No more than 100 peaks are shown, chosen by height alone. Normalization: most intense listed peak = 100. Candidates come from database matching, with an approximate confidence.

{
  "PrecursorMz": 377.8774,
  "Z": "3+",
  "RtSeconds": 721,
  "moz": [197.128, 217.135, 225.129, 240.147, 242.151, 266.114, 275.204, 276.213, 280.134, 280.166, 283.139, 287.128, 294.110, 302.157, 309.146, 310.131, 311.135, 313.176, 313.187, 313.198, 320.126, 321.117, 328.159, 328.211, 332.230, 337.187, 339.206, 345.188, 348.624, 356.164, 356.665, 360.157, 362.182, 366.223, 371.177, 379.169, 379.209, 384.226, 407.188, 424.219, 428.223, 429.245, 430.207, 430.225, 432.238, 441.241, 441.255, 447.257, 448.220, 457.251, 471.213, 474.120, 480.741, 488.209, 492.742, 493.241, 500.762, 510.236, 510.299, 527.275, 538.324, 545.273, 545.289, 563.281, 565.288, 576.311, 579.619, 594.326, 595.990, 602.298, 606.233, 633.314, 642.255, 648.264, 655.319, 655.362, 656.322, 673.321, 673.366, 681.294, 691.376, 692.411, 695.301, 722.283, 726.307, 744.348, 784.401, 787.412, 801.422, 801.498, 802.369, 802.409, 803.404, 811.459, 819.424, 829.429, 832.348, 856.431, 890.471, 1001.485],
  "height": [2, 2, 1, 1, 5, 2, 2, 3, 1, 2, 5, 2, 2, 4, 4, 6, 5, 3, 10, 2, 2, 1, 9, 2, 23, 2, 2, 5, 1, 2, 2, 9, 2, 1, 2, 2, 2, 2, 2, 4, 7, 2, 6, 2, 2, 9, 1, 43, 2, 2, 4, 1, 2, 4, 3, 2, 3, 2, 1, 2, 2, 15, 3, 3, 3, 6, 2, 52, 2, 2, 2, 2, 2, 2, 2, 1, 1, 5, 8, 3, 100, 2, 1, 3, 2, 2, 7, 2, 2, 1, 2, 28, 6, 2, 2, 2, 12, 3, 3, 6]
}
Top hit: LQAQPFDGKK
Estimated confidence: secure, 99%
PTMs: none
Chemical formula: C51H82N14O15
Precursor mass error: +1.7 ppm
Intensity explained: 64%
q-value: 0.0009
Neutral mass: 1130.610 Da
Order not fixed by the main ion series: L1-Q2
Peak annotations: b2 (242.151), y2 (275.204), b3 (313.187), int FDG (320.126), int QAQ (328.159), y3 (332.230), y6-H2O²⁺ (337.187), int PFD (360.157), b4-NH3 (424.219), y4-H2O (429.245), y4-NH3 (430.225), b4 (441.241), y4 (447.257), int FDGK (448.220), y9-H2O²⁺ (500.762), int PFDGK (545.273), y5-H2O (576.311), y5 (594.326), y6-H2O (673.366), y6 (691.376), y7-H2O (801.422), y7-NH3 (802.409), y7 (819.424), y8 (890.471), y9-NH3 (1001.485)

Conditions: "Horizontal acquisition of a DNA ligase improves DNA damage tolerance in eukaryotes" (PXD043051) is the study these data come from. The sample was taken from Adineta vaga. Sample conditions: material: whole animal soluble protein extract. Digest: trypsin. The mass spectrometer used for acquisition was timsTOF Pro.